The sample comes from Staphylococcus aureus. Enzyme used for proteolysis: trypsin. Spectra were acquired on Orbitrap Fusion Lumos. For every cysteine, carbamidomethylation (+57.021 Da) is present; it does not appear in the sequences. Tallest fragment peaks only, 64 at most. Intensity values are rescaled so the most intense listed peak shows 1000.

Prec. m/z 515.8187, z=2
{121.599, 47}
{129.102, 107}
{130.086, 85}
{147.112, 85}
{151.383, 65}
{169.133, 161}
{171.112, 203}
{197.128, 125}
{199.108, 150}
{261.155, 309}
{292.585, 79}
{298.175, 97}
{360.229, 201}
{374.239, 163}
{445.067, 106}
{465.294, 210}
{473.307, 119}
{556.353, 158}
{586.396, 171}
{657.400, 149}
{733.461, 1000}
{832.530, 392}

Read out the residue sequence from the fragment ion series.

The precursor at m/z 515.8187, charge 2+, has a neutral mass of 1029.623 Da.

y series (read from the C-terminus; start 19.018, water plus a proton):
y1 147.112: +128.094 = K
y2 261.155: +114.043 = N
y3 374.239: +113.084 = L/I
y4 473.307: +99.068 = V
y5 586.396: +113.089 = L/I
y6 733.461: +147.065 = F
y7 832.530: +99.069 = V
Mass difference, last y ion to MH+: 198.10 = tentatively P + T, order unknown

b series, read from the N-terminus, beginning at a proton (1.007):
b2 199.108: +198.101 = tentatively P + T, order unknown
b3 298.175: +99.067 = V
b? 657.400: +359.225 = an unread stretch
From the last b ion to the whole peptide (MH+ - H2O): 355.22 = an unread stretch

The steps fix {198.101}VFLVLNK, where a mass stands for residues that they leave open. I and L are not distinguished.

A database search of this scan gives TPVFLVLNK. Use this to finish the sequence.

The gap of 198.101 is TP, calculated 198.100.
Its calculated mass is 1029.622 Da, and the precursor gives 1029.623.

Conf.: firm, 99%
Ion assignments: y1-H2O at 129.102; y1-NH3 at 130.086; y1 at 147.112; internal PV-CO at 169.133; a2 at 171.112; internal PV at 197.128; b2 at 199.108; y2 at 261.155; b3 at 298.175; internal VFL at 360.229; y3 at 374.239; y8^2+ at 465.294; y4 at 473.307; y5 at 586.396; b6 at 657.400; y6 at 733.461; y7 at 832.530